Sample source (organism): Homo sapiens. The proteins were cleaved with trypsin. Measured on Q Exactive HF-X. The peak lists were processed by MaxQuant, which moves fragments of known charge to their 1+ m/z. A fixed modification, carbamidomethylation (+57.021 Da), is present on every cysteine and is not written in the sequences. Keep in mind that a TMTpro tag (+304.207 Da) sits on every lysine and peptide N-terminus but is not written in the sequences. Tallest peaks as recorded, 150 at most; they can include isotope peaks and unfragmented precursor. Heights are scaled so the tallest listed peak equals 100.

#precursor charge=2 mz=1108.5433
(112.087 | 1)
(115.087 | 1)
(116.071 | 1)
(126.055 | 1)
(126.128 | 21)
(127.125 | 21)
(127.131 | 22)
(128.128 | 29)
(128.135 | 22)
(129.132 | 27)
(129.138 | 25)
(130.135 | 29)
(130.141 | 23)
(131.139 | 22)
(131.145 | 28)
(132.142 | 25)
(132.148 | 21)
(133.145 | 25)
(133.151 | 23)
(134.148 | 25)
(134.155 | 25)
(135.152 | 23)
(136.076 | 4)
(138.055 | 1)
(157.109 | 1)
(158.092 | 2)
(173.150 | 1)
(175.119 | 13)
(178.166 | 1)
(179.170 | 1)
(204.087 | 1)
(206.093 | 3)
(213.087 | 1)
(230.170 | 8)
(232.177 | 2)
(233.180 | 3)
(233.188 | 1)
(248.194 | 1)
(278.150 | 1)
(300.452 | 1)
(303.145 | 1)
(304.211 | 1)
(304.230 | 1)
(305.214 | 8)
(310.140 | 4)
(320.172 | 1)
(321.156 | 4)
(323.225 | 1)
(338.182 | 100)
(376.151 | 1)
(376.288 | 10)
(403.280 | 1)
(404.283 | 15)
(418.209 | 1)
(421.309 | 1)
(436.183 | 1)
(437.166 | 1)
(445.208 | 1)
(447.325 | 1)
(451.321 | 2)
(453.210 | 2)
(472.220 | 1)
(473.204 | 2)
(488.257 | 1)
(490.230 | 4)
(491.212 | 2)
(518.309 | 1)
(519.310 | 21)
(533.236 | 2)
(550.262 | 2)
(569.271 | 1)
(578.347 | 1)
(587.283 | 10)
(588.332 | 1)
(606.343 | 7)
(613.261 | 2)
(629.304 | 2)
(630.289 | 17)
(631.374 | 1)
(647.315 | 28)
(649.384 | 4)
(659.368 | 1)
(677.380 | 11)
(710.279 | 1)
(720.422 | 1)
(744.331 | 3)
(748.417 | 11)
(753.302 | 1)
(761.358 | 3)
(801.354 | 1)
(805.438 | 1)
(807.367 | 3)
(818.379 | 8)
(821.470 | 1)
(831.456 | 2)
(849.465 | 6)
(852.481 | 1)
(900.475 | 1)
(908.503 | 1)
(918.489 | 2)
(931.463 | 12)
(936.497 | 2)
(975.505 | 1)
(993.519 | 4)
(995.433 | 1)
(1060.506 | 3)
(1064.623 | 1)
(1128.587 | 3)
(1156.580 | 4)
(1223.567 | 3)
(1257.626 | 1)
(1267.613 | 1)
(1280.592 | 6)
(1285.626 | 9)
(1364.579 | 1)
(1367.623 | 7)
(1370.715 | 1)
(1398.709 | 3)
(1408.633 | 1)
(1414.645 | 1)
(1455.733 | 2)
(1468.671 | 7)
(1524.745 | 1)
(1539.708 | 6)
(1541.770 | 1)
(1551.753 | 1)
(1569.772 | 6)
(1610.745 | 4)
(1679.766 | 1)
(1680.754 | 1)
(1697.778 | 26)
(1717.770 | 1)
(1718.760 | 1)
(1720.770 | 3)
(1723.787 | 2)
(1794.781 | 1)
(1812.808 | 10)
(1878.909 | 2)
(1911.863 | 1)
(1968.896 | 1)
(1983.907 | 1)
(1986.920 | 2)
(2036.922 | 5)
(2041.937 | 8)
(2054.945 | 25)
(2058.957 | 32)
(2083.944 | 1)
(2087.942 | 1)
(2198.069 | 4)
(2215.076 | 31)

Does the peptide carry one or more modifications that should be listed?
Nope.

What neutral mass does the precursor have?
2215.072 Da, where the mass equals 2 times (m/z − 1.00728).

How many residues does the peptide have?
18 amino acid residues.

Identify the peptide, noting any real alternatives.
VDSAATSGYEIGNPPDYR (confident)

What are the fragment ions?
y1 +R = 175.119; y2 +Y = 338.182; y3 +D = 453.210; y4 +P = 550.262; y5 +P = 647.315; y6 +N = 761.358; y7 +G = 818.379; y8 +I = 931.463; y9 +E = 1060.506; y10 +Y = 1223.567; y11 +G = 1280.592; y12 +S = 1367.623; y13 +T = 1468.671; y14 +A = 1539.708; y15 +A = 1610.745; y16 +S = 1697.778; y17 +D = 1812.808; b1 +V = 404.283; b2 +D = 519.310; b3 +S = 606.343; b4 +A = 677.380; b5 +A = 748.417; b6 +T = 849.465; b7 +S = 936.497; b8 +G = 993.519; b9 +Y = 1156.580; b10 +E = 1285.626; b11 +I = 1398.709; b12 +G = 1455.733; b13 +N = 1569.772; b16 +PPD = 1878.909; y1-H2O = 157.109; y1-NH3 = 158.092; y2-H2O = 320.172; y2-NH3 = 321.156; y3-NH3 = 436.183; y4-NH3 = 533.236; y5-H2O = 629.304; y5-NH3 = 630.289; y6-NH3 = 744.331; y7-NH3 = 801.354; y16-H2O = 1679.766; y17-H2O = 1794.781; b3-H2O = 588.332; b4-H2O = 659.368; b6-H2O = 831.456; b7-H2O = 918.489; b8-H2O = 975.505; b10-H2O = 1267.613; b13-H2O = 1551.753; a1 = 376.288; a3 = 578.347; a4 = 649.384; a5 = 720.422; a6 = 821.470; a7 = 908.503; a9 = 1128.587; a10 = 1257.626; a11 = 1370.715; a13 = 1541.770; internal PD = 213.087; internal PPD = 310.140; internal PDY = 376.151; internal SGYE = 437.166; internal PPDY = 473.204; immonium R-NH3 = 112.087; immonium Y = 136.076; whole tag = 305.214; reporter = 126.128; reporter = 127.125; reporter = 127.131; reporter = 128.128; reporter = 128.135; reporter = 129.132; reporter = 129.138; reporter = 130.135; reporter = 130.141; reporter = 131.139; reporter = 131.145; reporter = 132.142; reporter = 132.148; reporter = 133.145; reporter = 133.151; reporter = 134.148; reporter = 134.155; reporter = 135.152

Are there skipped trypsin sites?
Zero.

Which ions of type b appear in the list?
b1, b2, b3, b4, b5, b6, b7, b8, b9, b10, b11, b12, b13 and b16.

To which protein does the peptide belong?
Low molecular weight phosphotyrosine protein phosphatase (ACP1, P24666), residues 42 to 59.